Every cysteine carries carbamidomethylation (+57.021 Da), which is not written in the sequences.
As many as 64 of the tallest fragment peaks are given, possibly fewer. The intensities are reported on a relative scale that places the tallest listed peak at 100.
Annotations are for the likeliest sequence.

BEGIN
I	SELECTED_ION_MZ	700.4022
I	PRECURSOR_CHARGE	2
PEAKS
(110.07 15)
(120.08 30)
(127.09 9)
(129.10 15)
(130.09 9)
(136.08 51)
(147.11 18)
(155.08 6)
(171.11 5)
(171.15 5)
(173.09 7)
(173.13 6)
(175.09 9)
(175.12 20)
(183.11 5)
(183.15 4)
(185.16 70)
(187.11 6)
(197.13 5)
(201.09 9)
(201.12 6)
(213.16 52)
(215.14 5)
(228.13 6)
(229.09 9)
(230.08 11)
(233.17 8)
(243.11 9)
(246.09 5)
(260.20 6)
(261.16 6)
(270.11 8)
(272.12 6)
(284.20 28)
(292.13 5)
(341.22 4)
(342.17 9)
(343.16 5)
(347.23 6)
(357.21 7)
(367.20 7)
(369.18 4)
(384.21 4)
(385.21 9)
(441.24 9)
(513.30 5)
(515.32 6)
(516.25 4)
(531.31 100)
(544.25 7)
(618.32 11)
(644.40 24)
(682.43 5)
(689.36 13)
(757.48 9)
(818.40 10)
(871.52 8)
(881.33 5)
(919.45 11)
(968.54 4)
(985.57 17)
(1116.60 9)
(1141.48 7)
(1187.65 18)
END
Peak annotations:
147.11,y1
260.20,y2
347.23,y3
531.31,y5
644.40,y6
757.48,y7
871.52,y8
985.57,y9
1116.60,y10
1187.65,y11
213.16,b2
284.20,b3
129.10,y1-H2O
130.09,y1-NH3
513.30,y5-H2O
968.54,y9-NH3
185.16,a2
171.11,int VA
173.13,int SI-CO
183.11,int SI-H2O
201.12,int SI
228.13,int NL
229.09,int NN
246.09,int MN
272.12,int PSS
341.22,int NLL
342.17,int NNL
385.21,int LPSS
Putative peptide: LVAMNNLLPSSIK - 60%; else LVAMNNILPSSIK - 40%
Leucine and isoleucine cannot be told apart here.

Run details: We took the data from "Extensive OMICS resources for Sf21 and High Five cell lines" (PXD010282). Species listed for the study: Spodoptera frugiperda and Trichoplusia ni. The digestion used trypsin. Fragment peaks have been charge-reduced to 1+ wherever their charge could be determined.